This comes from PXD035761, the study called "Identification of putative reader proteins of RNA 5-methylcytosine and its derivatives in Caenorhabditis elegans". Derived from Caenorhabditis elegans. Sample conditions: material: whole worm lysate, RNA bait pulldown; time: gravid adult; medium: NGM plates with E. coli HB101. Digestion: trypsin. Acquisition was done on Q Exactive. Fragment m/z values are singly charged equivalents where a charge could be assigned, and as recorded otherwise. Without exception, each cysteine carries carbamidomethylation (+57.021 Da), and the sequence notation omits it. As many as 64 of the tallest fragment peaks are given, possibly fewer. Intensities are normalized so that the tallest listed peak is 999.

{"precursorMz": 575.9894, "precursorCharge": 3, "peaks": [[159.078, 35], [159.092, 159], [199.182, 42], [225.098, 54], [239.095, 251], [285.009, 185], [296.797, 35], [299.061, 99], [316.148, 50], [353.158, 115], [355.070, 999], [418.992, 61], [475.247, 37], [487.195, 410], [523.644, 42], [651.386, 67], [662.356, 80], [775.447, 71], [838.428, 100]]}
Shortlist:
1) SHQPLVLISDLVNYK	90%
PTMs: none
Calculated monoisotopic mass: 1724.9461 Da
Bond coverage: 5 of 14
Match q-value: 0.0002
Protein: Transcriptional repressor NF-X1 homolog (nfx-1, Q18034)
Species: Caenorhabditis elegans
Measured neutral mass: 1724.946 Da
Stretches of unproven order: S1-H2, P4-V6, S9-K15
Annotated peaks: 225.098 b(2) | 353.158 b(3) | 662.356 b(6) | 775.447 b(7) | 838.428 y(7)